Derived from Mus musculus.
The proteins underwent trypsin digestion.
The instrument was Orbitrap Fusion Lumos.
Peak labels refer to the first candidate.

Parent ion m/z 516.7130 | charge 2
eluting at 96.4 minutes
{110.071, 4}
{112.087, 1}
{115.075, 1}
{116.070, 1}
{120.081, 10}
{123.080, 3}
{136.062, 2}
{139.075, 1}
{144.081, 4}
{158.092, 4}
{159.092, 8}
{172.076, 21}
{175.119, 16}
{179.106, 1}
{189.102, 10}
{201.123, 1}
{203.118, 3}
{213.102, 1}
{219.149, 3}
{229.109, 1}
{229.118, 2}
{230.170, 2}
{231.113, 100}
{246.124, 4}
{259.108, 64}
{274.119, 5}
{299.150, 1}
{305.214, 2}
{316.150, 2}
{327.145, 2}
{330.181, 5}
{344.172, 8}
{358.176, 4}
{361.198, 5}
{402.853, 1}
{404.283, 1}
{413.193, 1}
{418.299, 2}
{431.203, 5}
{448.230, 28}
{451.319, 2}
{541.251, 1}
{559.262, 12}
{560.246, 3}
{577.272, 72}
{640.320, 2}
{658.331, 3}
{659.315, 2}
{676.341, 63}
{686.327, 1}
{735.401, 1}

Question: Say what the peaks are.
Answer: 175.119: y1 +R, 361.198: y2 +W, 448.230: y3 +S, 577.272: y4 +E, 676.341: y5 +V, 158.092: y1-NH3, 344.172: y2-NH3, 431.203: y3-NH3, 559.262: y4-H2O, 560.246: y4-NH3, 658.331: y5-H2O, 659.315: y5-NH3, 259.108: b2-H3PO4, 358.176: b3-H3PO4, 201.123: internal VE-CO, 229.118: internal VE, 246.124: internal SW-CO, 274.119: internal SW, 316.150: internal VES, 112.087: imm. R-NH3, 120.081: imm. F, 159.092: imm. W

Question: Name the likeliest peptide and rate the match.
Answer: (+42.01)-S(+79.97)FVESWR
Conf.: confident

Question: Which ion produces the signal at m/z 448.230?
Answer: m/z 448.230 is due to y3, that is, the last 3 residues (SWR), charge 1+.

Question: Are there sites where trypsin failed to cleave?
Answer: No, none.

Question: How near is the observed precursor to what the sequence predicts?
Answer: The expected m/z is 516.7130, making the error +0.1 ppm.

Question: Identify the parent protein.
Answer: ADP-ribosylation factor-like protein 6-interacting protein 6 (Arl6ip6, Q8BH07), residues 2 to 8.